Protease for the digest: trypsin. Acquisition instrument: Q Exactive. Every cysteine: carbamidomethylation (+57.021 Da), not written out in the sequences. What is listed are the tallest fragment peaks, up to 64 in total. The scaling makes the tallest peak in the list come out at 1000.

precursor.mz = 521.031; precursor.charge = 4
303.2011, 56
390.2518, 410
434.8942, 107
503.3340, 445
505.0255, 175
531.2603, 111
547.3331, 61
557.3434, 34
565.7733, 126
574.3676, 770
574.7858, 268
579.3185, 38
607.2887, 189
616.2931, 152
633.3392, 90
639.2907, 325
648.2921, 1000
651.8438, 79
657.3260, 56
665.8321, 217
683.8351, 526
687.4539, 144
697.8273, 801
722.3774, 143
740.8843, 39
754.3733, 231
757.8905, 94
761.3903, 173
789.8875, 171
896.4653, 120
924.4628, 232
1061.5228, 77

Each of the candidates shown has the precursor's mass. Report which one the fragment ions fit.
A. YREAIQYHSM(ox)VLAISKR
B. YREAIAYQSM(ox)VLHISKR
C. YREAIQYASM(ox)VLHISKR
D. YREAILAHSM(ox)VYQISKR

Result: A, YREAIQYHSM(ox)VLAISKR. Number of matched b and y ions: 15 for A, 4 for B, 7 for C and 4 for D.

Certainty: 0.99
Annotated peaks:
  648.2921 b10++
  697.8273 b11++
  574.3676 y5
  503.3340 y4
  390.2518 y3
  639.2907 b10-H2O++
  574.7858 b9++
  924.4628 b7
  754.3733 b12++
  761.3903 b6
  789.8875 b13++
  687.4539 y6
  565.7733 b9-H2O++
  896.4653 a7
  531.2603 b8++
  633.3392 b5
  651.8438 y11-H2O++
  1061.5228 b8
  579.3185 y10++
  557.3434 y5-NH3